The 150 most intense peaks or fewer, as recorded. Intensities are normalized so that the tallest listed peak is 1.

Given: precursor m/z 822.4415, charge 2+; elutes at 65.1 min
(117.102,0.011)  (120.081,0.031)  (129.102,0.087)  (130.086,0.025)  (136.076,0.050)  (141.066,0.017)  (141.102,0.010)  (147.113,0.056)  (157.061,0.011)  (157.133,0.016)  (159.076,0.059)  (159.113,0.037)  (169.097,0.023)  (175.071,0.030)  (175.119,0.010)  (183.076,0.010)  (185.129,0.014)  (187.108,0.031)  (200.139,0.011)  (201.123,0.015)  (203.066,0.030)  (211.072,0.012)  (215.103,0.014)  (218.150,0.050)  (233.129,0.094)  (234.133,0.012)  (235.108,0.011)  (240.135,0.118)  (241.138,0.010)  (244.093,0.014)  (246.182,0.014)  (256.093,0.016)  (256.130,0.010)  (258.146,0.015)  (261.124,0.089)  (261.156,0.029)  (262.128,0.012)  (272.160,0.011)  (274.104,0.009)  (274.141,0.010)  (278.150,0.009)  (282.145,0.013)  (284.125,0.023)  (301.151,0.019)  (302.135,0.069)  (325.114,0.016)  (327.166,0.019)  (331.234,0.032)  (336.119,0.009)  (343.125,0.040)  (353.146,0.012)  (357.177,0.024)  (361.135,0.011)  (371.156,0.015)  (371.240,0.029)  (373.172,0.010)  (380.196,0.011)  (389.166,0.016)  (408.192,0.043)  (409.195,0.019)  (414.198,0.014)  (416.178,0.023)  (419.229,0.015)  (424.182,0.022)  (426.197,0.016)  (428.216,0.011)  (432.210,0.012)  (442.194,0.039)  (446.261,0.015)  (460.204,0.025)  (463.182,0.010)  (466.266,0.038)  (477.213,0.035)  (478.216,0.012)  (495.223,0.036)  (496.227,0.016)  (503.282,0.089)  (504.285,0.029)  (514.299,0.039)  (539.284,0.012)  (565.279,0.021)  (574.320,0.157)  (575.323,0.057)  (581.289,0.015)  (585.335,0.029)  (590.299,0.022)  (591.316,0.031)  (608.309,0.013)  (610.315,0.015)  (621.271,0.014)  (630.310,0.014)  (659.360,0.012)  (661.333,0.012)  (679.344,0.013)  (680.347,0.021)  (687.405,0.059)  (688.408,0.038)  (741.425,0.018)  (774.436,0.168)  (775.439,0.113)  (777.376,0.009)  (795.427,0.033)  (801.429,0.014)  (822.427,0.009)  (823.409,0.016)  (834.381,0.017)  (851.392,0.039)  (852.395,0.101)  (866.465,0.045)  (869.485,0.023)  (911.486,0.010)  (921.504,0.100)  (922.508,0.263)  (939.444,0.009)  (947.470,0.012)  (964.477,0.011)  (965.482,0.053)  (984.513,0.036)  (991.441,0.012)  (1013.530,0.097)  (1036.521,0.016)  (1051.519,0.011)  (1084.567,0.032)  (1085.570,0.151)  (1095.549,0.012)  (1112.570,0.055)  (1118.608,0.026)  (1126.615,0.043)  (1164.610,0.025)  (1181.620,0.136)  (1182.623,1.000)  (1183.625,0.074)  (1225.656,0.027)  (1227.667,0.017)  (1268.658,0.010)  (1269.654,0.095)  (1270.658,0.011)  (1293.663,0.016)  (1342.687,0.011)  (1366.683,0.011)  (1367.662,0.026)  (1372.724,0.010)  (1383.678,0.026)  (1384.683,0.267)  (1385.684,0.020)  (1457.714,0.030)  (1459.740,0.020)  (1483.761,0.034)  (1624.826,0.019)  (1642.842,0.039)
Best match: AISFLQDQGVAPERL, probable
Chemical formula: C73H118N20O23; Monoisotopic mass: 1642.8679 Da; Explained intensity: 6%; Cleavages seen: 9 of 14; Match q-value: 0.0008; Measured neutral mass: 1642.868 Da; Cleavage: one end was not made by the enzyme
Fragment ions:
mz,ion
514.30,y4
585.34,y5 +A
741.43,y7 +GV
869.49,y8 +Q
984.51,y9 +D
1112.57,y10 +Q
1225.66,y11 +L
1372.72,y12 +F
185.13,b2 +AI
272.16,b3 +S
419.23,b4 +F
1095.55,y10-NH3
157.13,a2
120.08,immonium F

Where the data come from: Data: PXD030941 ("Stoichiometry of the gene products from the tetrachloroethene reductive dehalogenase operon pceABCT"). Cleaved with trypsin. The spectra were recorded on Orbitrap Exploris 480.